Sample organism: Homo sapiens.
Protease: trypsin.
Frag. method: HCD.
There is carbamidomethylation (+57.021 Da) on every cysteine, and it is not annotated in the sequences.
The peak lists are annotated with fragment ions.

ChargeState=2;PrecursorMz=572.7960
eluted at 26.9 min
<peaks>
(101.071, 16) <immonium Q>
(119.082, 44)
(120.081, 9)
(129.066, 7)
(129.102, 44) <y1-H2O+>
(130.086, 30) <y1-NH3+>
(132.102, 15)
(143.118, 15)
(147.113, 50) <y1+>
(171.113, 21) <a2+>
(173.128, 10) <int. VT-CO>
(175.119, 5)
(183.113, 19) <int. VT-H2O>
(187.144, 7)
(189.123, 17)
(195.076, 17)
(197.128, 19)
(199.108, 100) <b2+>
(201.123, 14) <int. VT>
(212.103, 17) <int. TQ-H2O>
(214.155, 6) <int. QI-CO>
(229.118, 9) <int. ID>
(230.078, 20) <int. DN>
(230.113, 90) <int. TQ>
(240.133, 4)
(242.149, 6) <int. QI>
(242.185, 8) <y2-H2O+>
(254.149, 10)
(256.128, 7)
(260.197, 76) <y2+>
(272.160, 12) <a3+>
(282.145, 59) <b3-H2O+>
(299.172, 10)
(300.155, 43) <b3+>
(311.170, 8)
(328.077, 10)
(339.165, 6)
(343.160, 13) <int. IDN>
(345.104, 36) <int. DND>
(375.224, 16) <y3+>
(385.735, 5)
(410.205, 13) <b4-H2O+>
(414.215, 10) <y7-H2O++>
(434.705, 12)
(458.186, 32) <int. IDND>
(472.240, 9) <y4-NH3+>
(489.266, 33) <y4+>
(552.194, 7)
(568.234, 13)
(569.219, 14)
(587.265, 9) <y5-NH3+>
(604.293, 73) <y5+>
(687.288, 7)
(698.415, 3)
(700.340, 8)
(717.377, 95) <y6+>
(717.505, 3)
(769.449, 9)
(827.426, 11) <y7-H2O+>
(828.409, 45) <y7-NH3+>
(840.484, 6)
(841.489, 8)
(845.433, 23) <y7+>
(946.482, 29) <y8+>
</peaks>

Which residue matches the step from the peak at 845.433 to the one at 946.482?
A gap of 101.049 fits threonine (T), residue mass 101.048.

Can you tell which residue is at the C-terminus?
Lysine, written K.

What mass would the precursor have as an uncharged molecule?
1143.577 Da, where the mass equals 2 times (m/z − 1.00728).

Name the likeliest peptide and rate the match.
- [+42.0106]-GVTQIDNDLK - firm, 99%

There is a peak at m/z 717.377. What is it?
The ion y6+ accounts for m/z 717.377: the last 6 residues (IDNDLK), charge 1+.